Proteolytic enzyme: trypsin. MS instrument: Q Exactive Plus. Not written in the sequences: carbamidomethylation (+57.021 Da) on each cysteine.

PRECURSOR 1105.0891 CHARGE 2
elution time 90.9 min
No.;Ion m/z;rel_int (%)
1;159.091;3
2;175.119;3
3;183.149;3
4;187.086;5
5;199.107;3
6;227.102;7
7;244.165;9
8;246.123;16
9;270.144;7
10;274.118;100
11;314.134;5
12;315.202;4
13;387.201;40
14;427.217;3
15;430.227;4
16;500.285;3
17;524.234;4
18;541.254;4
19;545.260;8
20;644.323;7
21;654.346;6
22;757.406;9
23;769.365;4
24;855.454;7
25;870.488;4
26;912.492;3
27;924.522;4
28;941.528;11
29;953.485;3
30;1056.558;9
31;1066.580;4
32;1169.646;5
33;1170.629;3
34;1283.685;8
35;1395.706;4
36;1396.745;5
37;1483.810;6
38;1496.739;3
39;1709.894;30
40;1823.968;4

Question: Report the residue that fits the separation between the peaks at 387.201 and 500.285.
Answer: The two peaks differ by 113.084; this matches leucine or isoleucine (L/I), residue mass 113.084.

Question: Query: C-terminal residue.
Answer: Lysine (K).

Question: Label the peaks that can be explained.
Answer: 244.165 -> y2, 315.202 -> y3, 430.227 -> y4, 545.260 -> y5, 644.323 -> y6, 757.406 -> y7, 870.488 -> y8, 941.528 -> y9, 1056.558 -> y10, 1169.646 -> y11, 1283.685 -> y12, 1396.745 -> y13, 1483.810 -> y14, 1709.894 -> y16, 855.454 -> y16++, 274.118 -> b2, 387.201 -> b3, 500.285 -> b4, 246.123 -> a2, 199.107 -> PE-CO internal, 227.102 -> PE internal, 314.134 -> PES internal, 427.217 -> LPES internal, 654.346 -> PESLNL internal, 159.091 -> W immonium

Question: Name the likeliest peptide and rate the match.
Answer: {"SWILPESLNLDALLVDDAPK": "99%"}

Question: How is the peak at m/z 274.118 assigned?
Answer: Peak at m/z 274.118, assigned b2: the first 2 residues (SW), charge 1+.